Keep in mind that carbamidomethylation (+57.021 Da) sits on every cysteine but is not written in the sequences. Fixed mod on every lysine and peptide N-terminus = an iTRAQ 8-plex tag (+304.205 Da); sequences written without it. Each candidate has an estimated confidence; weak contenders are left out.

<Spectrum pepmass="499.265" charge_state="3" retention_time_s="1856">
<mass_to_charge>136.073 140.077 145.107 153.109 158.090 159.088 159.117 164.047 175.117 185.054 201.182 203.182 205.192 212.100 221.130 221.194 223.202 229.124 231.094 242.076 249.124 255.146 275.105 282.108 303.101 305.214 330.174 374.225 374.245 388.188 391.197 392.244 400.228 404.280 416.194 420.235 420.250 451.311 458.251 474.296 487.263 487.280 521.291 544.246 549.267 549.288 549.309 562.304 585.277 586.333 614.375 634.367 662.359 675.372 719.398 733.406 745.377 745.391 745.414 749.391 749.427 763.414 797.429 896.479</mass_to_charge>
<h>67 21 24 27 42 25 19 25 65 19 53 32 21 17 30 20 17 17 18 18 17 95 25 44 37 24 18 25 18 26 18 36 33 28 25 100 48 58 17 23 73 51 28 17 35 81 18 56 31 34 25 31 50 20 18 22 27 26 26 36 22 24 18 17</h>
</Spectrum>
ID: DELTFVSGAPR (prob. 99%)
Modifications: only the fixed ones
Chemical formula: C59[13C]7H106N17[15N]O21
Theoretical neutral mass: 1494.7985 Da
Matched intensity: 38%
Bonds covered: 8 of 10
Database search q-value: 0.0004
Taxon: Felis catus
Neutral mass: 1494.773 Da
What each peak is:
158.09 → y1-NH3
175.12 → y1
255.15 → y2-NH3
305.21 → cleaved tag
391.20 → FVSG internal
392.24 → a1
400.23 → y4
420.24 → b1
487.26 → y5
521.29 → a2
549.29 → b2
586.33 → y6
634.37 → a3
662.36 → b3
733.41 → y7
745.41 → b4-H2O
763.41 → b4

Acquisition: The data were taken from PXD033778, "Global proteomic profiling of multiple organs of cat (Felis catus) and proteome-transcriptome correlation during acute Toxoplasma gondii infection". The biological material was derived from Felis catus. Recorded for this sample: time: 7 days post-infection. The proteins were cleaved with trypsin. Instrument of acquisition: TripleTOF 5600.